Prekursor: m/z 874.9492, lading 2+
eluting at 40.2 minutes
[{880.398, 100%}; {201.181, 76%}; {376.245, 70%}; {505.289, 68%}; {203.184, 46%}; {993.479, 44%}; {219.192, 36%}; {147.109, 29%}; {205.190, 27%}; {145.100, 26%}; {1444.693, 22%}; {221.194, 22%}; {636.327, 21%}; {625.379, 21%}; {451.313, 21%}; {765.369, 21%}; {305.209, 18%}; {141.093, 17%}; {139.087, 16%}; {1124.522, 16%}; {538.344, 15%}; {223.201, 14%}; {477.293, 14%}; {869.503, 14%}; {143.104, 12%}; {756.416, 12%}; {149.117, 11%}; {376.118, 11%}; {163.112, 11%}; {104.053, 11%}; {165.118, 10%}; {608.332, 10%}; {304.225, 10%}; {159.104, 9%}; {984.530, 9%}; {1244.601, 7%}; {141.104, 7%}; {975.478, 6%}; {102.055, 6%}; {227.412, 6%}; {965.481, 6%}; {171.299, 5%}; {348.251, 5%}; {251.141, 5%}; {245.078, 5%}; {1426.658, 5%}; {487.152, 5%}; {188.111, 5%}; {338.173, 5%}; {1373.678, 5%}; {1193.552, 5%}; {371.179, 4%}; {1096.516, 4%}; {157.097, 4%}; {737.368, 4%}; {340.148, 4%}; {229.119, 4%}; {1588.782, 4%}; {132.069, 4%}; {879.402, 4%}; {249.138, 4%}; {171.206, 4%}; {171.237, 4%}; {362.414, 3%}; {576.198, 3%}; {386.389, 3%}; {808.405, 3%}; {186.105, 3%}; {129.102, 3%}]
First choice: (+304.21)-AEMEDLMSSK(+304.21) [99%]
Modified residues: an iTRAQ 8-plex tag on the N-terminus and an iTRAQ 8-plex tag on K10 | Calculated mass: 1747.8946 Da | Precursor error: -6.1 ppm | Matched intensity: 50% | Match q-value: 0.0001 | Neutral mass: 1747.884 Da
Peaks accounted for: 451.313 (y1), 538.344 (y2), 625.379 (y3), 756.416 (y4), 869.503 (y5), 984.530 (y6), 1244.601 (y8), 376.245 (b1), 505.289 (b2), 636.327 (b3), 765.369 (b4), 880.398 (b5), 993.479 (b6), 1124.522 (b7), 975.478 (b6-H2O), 1193.552 (b8-H2O), 348.251 (a1), 477.293 (a2), 608.332 (a3), 965.481 (a6), 102.055 (immonium E), 104.053 (immonium M), 305.209 (intact tag)

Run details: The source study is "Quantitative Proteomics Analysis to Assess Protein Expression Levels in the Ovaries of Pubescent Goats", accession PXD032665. The sample is from Capra hircus. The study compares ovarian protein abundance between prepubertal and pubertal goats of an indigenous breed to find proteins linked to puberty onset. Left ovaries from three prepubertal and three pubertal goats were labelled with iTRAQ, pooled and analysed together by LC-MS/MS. The protein sample was treated with trypsin for digestion. Recorded on Q Exactive HF.